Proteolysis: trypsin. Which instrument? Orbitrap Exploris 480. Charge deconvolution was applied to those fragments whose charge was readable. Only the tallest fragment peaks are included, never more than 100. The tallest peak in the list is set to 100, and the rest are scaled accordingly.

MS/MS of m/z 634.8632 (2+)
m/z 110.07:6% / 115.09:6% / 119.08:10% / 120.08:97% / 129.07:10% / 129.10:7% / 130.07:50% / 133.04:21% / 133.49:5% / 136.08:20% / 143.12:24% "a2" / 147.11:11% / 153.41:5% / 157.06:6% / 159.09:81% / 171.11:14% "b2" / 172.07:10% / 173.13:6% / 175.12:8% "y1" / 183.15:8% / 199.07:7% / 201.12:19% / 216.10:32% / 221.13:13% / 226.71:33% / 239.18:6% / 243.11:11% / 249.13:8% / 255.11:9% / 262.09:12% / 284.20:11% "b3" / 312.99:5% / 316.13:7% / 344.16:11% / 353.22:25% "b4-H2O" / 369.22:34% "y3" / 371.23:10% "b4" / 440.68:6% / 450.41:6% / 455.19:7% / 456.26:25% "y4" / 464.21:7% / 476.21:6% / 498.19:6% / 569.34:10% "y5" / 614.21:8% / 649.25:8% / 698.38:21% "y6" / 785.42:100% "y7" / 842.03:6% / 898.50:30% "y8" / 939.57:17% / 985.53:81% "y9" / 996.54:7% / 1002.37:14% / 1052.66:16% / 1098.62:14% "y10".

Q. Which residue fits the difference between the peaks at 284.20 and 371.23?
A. The interval measures 87.03 and matches serine (S), residue mass 87.03.

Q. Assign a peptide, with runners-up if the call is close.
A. GIISLSEISPPR, 99%

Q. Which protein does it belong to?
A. SLIT and NTRK-like protein 5 (SLITRK5, O94991), residues 69 to 80.